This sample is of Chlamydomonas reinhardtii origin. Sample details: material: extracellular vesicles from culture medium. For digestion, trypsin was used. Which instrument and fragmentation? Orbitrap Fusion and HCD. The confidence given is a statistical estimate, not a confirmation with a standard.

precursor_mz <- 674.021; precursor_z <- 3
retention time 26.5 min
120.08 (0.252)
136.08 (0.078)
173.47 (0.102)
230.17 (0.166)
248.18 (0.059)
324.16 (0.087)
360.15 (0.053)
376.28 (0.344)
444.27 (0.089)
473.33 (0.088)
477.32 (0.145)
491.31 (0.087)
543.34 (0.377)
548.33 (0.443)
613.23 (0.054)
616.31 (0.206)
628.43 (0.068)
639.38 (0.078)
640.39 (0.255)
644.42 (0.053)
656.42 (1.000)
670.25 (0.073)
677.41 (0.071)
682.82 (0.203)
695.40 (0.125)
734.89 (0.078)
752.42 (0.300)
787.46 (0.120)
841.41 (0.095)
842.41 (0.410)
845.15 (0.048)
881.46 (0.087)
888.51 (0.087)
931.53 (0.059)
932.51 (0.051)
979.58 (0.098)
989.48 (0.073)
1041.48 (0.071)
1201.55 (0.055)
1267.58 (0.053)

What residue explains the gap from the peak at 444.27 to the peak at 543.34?
Observed 99.07, residue mass 99.07, matched to valine (V).

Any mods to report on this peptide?
Yes. To report: a TMT 6/10/11-plex tag on the N-terminus, carbamidomethylation on C8 and a TMT 6/10/11-plex tag on K14.

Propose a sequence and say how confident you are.
- (tmt)-DVVLPPEC(cam)EGFGDK(tmt), probability 99%

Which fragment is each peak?
imm. F: 120.08
whole tag: 230.17
int(PPE): 324.16
y1: 376.28
b2: 444.27
y2: 491.31
b3: 543.34
y3: 548.33
int(PPEC(cam)E): 613.23
b4: 656.42
int(PPEC(cam)EG): 670.25
y10^2: 682.82
y4: 695.40
y5: 752.42
y6: 881.46
b7: 979.58
y7: 1041.48
y9: 1267.58

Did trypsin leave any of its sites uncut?
The peptide contains none.

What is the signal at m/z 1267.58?
m/z 1267.58 represents y9, namely the last 9 residues (PECEGFGDK), charge 1+.